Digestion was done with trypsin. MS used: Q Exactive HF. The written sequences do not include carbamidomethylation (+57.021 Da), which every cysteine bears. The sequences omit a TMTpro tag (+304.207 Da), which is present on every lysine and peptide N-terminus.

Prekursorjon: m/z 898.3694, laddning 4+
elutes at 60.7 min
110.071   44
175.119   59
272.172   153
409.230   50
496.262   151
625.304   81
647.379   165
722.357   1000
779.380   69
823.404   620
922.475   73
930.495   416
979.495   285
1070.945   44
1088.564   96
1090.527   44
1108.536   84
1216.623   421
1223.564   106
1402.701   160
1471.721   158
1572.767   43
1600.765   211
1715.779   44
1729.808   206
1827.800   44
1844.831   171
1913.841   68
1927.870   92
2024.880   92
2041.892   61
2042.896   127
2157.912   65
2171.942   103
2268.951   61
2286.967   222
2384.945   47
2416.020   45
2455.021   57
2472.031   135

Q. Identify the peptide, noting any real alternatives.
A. ARDPADGTQWS(ph)EEDT(ph)DEDEGVTPESHPR
Match confidence: near certain

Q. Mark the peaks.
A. y1 = 175.119, y2 = 272.172, y3 = 409.230, y4 = 496.262, y5 = 625.304, y6 = 722.357, y7 = 823.404, y8 = 922.475, y9 = 979.495, y10 = 1108.536, y11 = 1223.564, b3 = 647.379, b6 = 930.495, b8 = 1088.564, b9 = 1216.623, b10 = 1402.701, b13 = 1827.800, y10-H2O = 1090.527, b11-H3PO4 = 1471.721, b12-H3PO4 = 1600.765, b13-H3PO4 = 1729.808, b14-H3PO4 = 1844.831, b16-H3PO4++ = 1070.945, b18-H3PO4 = 2384.945, H immonium = 110.071

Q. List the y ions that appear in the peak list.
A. y1, y2, y3, y4, y5, y6, y7, y8, y9, y10 and y11.